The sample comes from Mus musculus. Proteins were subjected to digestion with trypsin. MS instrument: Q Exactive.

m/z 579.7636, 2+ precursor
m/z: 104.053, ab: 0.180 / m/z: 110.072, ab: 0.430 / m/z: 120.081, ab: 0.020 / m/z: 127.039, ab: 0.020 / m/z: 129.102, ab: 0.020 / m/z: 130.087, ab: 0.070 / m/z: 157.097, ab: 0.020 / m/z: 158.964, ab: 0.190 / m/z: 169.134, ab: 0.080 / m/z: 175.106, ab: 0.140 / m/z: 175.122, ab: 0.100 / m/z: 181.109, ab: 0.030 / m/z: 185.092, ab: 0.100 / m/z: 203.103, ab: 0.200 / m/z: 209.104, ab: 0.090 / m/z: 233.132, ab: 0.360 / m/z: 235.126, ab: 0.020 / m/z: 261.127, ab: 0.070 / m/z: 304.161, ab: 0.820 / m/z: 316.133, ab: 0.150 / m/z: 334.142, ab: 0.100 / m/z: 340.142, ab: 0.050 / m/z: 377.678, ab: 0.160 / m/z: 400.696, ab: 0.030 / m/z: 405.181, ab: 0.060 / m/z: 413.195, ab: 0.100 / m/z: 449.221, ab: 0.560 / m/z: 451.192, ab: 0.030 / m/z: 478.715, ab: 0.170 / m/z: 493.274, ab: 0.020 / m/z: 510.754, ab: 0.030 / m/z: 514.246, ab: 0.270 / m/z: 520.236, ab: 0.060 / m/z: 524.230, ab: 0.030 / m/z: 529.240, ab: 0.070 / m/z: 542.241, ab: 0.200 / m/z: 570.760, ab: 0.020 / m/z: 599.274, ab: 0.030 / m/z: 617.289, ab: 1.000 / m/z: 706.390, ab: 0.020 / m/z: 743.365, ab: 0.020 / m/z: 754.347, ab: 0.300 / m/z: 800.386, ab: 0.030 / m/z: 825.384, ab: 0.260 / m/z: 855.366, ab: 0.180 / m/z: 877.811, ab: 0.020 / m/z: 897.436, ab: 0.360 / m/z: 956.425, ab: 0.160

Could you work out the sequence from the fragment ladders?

Neutral mass 1157.513 Da (precursor m/z 579.7636, 2+).

The y-ion series, read from the C-terminus, with a start of 19.018 (water plus a proton):
y2 304.161: +285.143 = a gap that may be E + R, or V + W (this step gives no order)
y4 520.236: +216.075 = a gap that may be C + L/I, or D + T, or E + S (this step gives no order)
y5 617.289: +97.053 = P
y6 754.347: +137.058 = H
y7 825.384: +71.037 = A
y8 956.425: +131.041 = M
From the last y ion to the whole peptide (MH+): 202.09 = a gap that may be A + M, or C + V, or T + T (this step gives no order)

b ladder as read from the N-terminus, with a proton (1.007) as the base:
b2 203.103: +202.096 = a gap that may be A + M, or C + V, or T + T (this step gives no order)
b3 334.142: +131.039 = M
b4 405.181: +71.039 = A
b5 542.241: +137.060 = H
b ion 855.366: +313.125 = a gap of unknown composition
MH+ less water exceeds the last b ion by 285.14, corresponding to a gap that may be E + R, or V + W (this step gives no order)

That gives [202.096]MAHP[216.075][285.143]; these steps do not settle the rest.

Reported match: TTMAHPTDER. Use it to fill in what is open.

Gap 202.096 -> TT (202.095)
Gap 216.075 -> TD (216.075)
Gap 285.143 -> ER (285.144)
Its calculated mass is 1157.514 Da, and the precursor gives 1157.513.

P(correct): 0.99
Assigned peaks: imm(M) (104.053); imm(H) (110.072); a2 (175.106); AH-CO internal (181.109); b2-H2O (185.092); b2 (203.103); AH internal (209.104); y2 (304.161); b3-H2O (316.133); b3 (334.142); MAH internal (340.142); y6^2+ (377.678); b4 (405.181); y7^2+ (413.195); HPTD internal (451.192); y8^2+ (478.715); a5 (514.246); y4 (520.236); b5-H2O (524.230); y9^2+ (529.240); b5 (542.241); parent-H2O^2+ (570.760); y5-H2O (599.274); y5 (617.289); y6 (754.347); y7 (825.384); b8 (855.366); y8 (956.425)